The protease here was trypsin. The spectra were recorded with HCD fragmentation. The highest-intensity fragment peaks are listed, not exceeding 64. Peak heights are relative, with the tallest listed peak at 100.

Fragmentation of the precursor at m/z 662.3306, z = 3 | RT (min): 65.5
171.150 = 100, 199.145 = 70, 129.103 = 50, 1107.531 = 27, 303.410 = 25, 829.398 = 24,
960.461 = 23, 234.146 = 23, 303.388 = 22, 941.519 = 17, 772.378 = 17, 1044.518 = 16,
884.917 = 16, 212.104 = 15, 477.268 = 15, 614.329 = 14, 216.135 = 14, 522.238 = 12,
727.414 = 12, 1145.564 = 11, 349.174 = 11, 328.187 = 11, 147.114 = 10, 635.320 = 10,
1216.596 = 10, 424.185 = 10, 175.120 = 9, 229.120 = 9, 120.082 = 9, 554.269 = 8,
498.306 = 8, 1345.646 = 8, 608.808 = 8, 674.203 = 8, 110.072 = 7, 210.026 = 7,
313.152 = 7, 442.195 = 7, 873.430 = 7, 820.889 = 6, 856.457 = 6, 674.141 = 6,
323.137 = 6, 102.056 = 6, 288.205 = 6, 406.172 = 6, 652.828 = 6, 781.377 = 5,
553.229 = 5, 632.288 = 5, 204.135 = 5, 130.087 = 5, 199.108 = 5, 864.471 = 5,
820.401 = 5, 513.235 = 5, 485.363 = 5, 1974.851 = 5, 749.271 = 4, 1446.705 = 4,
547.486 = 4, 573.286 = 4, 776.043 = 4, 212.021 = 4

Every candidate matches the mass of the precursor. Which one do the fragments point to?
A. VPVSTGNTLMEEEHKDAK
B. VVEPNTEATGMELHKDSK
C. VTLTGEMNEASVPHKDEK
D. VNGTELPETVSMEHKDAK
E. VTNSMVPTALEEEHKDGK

The answer is VVEPNTEATGMELHKDSK, option B. Ion types: b and y; matched: 1 for A, 17 for B, 1 for C, 4 for D and 2 for E.

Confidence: confident
Assignments:
imm. E: 102.056
imm. H: 110.072
y(1)-H2O: 129.103
y(1)-NH3: 130.087
y(1): 147.114
a(2): 171.150
b(2): 199.145
PN internal: 212.104
y(2)-H2O: 216.135
VE internal: 229.120
y(2): 234.146
PNT internal: 313.152
b(3): 328.187
y(3): 349.174
EPNT internal: 442.195
y(4): 477.268
PNTEA internal: 513.235
y(10) 2+: 573.286
y(11) 2+: 608.808
y(5): 614.329
y(6): 727.414
y(15)-H2O 2+: 820.401
y(15)-NH3 2+: 820.889
y(15) 2+: 829.398
y(7): 856.457
y(16)-H2O 2+: 884.917
y(9): 1044.518
y(10): 1145.564
y(11): 1216.596
y(12): 1345.646
y(13): 1446.705